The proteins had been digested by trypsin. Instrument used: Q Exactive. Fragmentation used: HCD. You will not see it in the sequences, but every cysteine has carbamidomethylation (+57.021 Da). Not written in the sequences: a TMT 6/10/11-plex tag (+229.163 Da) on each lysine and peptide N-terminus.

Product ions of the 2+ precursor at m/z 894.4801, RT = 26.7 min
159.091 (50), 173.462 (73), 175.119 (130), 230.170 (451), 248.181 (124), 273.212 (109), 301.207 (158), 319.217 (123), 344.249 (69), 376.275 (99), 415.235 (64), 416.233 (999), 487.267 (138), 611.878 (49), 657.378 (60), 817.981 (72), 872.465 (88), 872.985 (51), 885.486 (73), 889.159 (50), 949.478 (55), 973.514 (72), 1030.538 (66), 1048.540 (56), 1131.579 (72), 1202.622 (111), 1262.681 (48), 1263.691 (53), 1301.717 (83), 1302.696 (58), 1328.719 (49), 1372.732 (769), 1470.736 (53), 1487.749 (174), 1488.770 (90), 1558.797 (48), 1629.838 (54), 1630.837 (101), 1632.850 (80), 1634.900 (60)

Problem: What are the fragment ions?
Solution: [(175.119, "y1"), (1030.538, "y9"), (1131.579, "y10"), (1202.622, "y11"), (1372.732, "y13"), (1487.749, "y14"), (301.207, "b1"), (416.233, "b2"), (487.267, "b3"), (657.378, "b5"), (872.465, "b7"), (973.514, "b8"), (1470.736, "y14-NH3"), (273.212, "a1"), (885.486, "prec-H2O++"), (159.091, "immonium W"), (230.170, "tag ion")]

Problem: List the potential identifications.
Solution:
* AN[Deamidated]AVATNTWGAVNLR, 0.99

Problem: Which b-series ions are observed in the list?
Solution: b1, b2, b3, b5, b7 and b8.

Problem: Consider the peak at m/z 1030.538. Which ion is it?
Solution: The signal at m/z 1030.538 is annotated y9: the last 9 residues (NTWGAVNLR), charge 1+.

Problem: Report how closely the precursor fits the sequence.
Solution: The theoretical value, m/z 894.4837, yields a relative error of -4.0 ppm.

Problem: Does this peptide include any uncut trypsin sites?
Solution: No, none.